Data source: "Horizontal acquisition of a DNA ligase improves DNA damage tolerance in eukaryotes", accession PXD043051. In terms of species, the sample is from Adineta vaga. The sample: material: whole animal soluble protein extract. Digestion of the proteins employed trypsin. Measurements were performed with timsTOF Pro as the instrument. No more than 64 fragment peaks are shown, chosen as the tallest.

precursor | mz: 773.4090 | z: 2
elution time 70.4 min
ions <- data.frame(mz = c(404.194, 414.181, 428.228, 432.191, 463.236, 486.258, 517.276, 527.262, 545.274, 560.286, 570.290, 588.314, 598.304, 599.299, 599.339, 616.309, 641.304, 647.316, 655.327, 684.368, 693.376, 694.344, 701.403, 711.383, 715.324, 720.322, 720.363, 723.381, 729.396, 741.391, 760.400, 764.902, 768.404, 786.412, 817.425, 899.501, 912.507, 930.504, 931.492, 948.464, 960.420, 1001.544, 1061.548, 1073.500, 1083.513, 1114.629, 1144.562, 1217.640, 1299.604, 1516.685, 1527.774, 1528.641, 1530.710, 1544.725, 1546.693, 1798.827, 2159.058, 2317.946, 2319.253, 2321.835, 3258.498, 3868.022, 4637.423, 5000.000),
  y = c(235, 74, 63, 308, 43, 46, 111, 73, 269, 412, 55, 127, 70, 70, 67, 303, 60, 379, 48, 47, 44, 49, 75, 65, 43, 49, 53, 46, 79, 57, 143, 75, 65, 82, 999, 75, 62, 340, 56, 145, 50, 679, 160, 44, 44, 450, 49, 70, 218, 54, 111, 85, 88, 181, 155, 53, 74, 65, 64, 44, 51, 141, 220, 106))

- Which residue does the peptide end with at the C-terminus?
  K, lysine.

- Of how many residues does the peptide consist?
  Residue count: 16.

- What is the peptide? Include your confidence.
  {"STGWIALGISPAGGMK": "99%"}

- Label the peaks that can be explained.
  404.194: a4 | 414.181: b4-H2O | 428.228: internal GWIA | 432.191: b4 | 463.236: y5 | 517.276: a5 | 527.262: b5-H2O | 545.274: b5 | 560.286: y6 | 588.314: a6 | 598.304: b6-H2O | 616.309: b6 | 647.316: y7 | 701.403: a7 | 711.383: b7-H2O | 729.396: b7 | 760.400: y8 | 764.902: p-NH3 2+ | 768.404: b8-H2O | 786.412: b8 | 817.425: y9 | 899.501: b9 | 912.507: y10-H2O | 930.504: y10 | 1001.544: y11 | 1114.629: y12

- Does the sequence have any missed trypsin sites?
  No missed cleavages.